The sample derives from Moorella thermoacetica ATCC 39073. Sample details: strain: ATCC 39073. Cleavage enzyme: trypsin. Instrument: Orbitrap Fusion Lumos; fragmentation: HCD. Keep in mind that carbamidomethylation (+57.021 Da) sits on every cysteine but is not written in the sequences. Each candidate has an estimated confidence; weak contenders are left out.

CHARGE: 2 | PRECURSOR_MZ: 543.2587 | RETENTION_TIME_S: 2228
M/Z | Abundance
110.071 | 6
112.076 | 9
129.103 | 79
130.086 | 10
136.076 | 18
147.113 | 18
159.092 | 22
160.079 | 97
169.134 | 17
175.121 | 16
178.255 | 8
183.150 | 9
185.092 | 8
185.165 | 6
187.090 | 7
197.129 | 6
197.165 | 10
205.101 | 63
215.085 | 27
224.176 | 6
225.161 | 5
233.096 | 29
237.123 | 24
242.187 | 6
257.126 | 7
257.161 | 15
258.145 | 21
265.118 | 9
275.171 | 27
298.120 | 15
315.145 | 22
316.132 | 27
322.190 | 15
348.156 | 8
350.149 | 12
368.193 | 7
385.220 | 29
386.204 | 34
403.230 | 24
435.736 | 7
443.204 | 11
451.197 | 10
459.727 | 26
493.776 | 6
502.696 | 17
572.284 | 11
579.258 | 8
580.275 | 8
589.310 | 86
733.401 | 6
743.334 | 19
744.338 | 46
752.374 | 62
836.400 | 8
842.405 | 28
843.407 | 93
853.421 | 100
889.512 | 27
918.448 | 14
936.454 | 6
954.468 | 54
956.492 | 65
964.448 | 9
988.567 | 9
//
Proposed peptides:
* MTTYWQQK [99%]
Modifications: none
Matched intensity: 58%
Bond coverage: 7 of 7
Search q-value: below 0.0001
Order not shown by the fragments: none
Fragment assignments: y6 (853.42), y4 (589.31), y1-H2O (129.10), a2 (205.10), y5 (752.37), y7 (954.47), y3-NH3 (386.20), y3-H2O (385.22), b2 (233.10), y2 (275.17), b2-H2O (215.09), b3-H2O (316.13), y3 (403.23), int. TY-CO (237.12), int. WQ (315.15), W immonium (159.09), y2-NH3 (258.15), y1 (147.11), Y immonium (136.08), y2-H2O (257.16), int. YW (350.15), y4-NH3 (572.28), int. WQQ (443.20), int. TYW (451.20), y1-NH3 (130.09), int. TY (265.12), int. TYWQ (579.26), y6-NH3 (836.40), int. QQ (257.13), y7-H2O (936.45)